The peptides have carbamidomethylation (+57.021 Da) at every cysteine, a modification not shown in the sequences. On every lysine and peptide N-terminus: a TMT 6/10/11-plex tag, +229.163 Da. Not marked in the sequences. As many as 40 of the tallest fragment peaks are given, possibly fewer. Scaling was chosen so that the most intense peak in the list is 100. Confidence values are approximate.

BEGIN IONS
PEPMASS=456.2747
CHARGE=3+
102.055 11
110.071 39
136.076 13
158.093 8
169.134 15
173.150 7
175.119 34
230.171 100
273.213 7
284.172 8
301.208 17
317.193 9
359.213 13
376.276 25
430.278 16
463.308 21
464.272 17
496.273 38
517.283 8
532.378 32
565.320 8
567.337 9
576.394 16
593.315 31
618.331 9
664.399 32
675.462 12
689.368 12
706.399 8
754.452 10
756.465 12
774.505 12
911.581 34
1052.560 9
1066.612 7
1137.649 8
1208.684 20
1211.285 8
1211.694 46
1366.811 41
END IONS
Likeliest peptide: AYEIEKR, 0.60 / AYELEKR, 0.40
I/L variants: identical fragment masses.
Precursor neutral mass: 1365.802 Da
Identified fragments, taking the likeliest candidate: Imm-E 102.06, Imm-Y 136.08, y1-NH3 158.09, y1 175.12, whole tag 230.17, a1 273.21, b1 301.21, b2 464.27, y2 532.38, a3 565.32, b3 593.32, b4 706.40, y4 774.51, y6 1066.61, parent 1366.81

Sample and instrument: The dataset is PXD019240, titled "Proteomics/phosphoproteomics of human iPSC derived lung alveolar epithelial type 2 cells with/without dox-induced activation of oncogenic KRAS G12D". The analysed material came from Homo sapiens. Conditions of this sample: strain: iPSC line with NKX2-1 GFP and SFTPC tdTomato reporters; material: iPSC-derived alveolar epithelial type 2 cells; genotype: doxycycline-inducible KRAS G12D in AAVS1; extract: whole proteome; tmt mix: doxycycline vs vehicle. Digestion enzyme: trypsin. The measurements were made on Q Exactive HF-X. Note that fragments of known charge are reported as if singly charged.